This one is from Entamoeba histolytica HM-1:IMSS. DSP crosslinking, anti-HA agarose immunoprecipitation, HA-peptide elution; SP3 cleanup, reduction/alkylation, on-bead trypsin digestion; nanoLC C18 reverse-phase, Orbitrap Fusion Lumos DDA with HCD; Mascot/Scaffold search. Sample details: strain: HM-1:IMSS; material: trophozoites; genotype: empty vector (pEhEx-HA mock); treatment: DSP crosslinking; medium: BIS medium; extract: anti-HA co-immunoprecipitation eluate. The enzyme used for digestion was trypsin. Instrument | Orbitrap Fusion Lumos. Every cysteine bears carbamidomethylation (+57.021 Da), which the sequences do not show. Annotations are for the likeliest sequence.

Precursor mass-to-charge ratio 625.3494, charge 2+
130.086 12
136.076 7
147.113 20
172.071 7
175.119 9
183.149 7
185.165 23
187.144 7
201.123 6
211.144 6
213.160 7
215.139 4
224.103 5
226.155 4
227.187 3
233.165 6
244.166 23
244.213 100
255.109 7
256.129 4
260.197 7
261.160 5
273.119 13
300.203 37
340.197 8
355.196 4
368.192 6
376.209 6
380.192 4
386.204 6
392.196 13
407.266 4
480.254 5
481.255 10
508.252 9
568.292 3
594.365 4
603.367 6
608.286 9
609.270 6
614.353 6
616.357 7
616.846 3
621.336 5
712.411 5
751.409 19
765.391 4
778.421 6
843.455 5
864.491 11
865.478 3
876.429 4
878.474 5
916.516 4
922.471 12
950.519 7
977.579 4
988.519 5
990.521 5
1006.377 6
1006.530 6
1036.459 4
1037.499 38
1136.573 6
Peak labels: 244.166 (y2), 147.113 (y1), 751.409 (y6), 273.119 (b3), 130.086 (y1-NH3), 864.491 (y7), 508.252 (HELQ internal), 255.109 (b3-H2O), 172.071 (b2), 368.192 (b4-H2O), 614.353 (y5), 1006.530 (b9), 386.204 (b4), 376.209 (y6^2+), 988.519 (b9-H2O), 878.474 (b8), 226.155 (y2-H2O), 765.391 (b7), 355.196 (y3-NH3), 977.579 (y8), 380.192 (IHE internal)
Matches: {"GNTLIHELQPK": "firm"}
Modified residues: none
Formula: C55H92N16O17
Mass error: +1.3 ppm
Share of listed intensity explained: 29%
Bonds covered: 9 of 10